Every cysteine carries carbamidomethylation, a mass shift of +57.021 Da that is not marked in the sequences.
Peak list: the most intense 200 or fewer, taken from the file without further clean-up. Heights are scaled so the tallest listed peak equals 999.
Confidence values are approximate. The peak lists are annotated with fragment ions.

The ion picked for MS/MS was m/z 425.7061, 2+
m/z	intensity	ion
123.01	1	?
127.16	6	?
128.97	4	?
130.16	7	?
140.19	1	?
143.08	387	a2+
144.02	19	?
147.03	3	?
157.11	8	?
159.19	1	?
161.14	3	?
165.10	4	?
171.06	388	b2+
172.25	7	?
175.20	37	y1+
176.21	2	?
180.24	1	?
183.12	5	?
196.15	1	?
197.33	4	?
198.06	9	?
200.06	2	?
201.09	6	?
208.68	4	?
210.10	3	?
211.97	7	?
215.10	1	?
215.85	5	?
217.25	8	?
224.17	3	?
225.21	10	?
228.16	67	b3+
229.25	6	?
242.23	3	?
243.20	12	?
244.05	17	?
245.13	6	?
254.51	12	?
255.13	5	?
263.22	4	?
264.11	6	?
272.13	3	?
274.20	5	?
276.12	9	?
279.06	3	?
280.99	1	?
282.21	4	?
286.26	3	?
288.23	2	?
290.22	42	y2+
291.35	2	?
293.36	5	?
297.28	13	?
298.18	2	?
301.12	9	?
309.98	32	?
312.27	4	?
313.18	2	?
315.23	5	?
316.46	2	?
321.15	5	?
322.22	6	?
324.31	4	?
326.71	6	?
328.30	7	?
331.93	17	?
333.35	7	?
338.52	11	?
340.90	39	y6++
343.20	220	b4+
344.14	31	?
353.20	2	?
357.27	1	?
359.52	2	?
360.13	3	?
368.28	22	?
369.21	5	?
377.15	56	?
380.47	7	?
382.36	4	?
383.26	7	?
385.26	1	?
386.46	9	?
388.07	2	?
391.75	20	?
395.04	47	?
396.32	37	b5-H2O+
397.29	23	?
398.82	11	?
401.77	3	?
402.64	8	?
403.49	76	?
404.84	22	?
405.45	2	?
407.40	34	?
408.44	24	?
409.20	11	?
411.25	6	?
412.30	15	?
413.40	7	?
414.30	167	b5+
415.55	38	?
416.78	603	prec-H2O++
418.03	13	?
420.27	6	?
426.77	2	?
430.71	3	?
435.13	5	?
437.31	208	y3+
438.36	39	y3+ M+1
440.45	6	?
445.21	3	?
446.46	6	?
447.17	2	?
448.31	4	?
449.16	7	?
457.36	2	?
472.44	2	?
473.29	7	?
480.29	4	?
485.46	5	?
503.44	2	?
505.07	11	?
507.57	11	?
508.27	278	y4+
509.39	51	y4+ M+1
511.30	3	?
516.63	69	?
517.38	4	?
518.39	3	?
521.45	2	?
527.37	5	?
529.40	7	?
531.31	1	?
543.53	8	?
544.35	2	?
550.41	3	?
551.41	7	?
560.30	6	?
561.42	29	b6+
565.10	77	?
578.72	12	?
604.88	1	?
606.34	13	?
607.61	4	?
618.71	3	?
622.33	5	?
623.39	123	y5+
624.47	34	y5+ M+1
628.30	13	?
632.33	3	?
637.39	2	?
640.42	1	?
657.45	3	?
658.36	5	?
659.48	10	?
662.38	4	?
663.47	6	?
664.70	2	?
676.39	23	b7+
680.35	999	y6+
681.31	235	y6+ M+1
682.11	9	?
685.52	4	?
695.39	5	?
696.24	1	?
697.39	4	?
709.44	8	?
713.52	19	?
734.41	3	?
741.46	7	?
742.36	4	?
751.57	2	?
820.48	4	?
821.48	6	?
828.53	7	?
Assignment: GLGDAFDR (confident)
Modifications: none | Molecular formula: C36H55N11O13 | Calculated mass: 849.3981 Da | Mass error: -0.5 ppm | Cleavages seen: 6 of 7 | Source protein: Uncharacterized protein (Tb11.01.3300, Q383D1) | Observed mass: 849.398 Da | Order taken from the database: G1-L2

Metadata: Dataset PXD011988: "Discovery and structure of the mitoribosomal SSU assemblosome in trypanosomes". Organism of origin: Trypanosoma brucei brucei TREU927. Affinity-purified small subunit assembly intermediate of the Trypanosoma brucei mitochondrial ribosome was analysed by LC-MS/MS to inventory mitoribosomal proteins and maturation factors. The inventory supported a cryo-EM structure. No comparison groups are designed. Reduction (TCEP), alkylation (iodoacetamide), Lys-C and trypsin digestion, Sep-Pak tC18 cleanup; LC-MS/MS on LTQ Orbitrap Elite, 120,000 resolution MS1, ion trap fragmentation. Sample conditions: strain: TREU927; material: affinity-purified mitoribosomal small subunit assembly intermediate. Enzyme: trypsin. The instrument used was LTQ Orbitrap Elite. Fragment tolerance: 0.5 m/z.